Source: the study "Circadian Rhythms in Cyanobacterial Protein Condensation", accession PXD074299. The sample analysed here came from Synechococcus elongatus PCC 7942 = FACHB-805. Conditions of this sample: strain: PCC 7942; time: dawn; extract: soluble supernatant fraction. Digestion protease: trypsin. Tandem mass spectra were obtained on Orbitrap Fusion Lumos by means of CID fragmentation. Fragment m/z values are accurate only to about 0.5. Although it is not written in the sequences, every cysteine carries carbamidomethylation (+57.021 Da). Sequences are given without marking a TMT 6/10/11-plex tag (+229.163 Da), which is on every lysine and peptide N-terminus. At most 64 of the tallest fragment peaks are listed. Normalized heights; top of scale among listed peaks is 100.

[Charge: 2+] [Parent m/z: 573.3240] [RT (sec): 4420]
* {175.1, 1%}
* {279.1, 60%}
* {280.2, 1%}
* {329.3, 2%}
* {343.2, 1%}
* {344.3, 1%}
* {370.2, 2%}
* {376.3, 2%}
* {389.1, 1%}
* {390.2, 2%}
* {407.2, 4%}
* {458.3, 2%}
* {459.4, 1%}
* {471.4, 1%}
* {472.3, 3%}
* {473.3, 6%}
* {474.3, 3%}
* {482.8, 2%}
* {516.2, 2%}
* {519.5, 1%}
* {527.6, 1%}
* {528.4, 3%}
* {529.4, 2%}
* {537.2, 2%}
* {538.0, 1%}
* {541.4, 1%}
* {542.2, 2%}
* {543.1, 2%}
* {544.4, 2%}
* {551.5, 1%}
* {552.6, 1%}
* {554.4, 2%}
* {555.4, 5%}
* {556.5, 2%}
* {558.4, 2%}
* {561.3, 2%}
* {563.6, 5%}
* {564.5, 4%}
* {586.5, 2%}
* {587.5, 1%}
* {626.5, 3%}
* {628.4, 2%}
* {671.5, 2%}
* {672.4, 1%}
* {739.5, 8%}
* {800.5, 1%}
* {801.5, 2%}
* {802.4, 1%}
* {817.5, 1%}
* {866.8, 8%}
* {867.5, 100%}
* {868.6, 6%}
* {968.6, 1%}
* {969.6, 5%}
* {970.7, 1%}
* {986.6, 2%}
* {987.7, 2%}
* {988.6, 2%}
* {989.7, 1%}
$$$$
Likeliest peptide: VPEALQPY 98%
Molecular formula: C51[13C]4H85N10[15N]O15 | Bonds covered: 4 of 7 | Neutral mass: 1144.633 Da | Cleavage: one end was not made by the enzyme
Explained peaks: 279.1 [y2]; 407.2 [y3]; 555.4 [b3]; 626.5 [b4]; 739.5 [b5]; 867.5 [b6]; 556.5 [b3 M+1]; 868.6 [b6 M+1]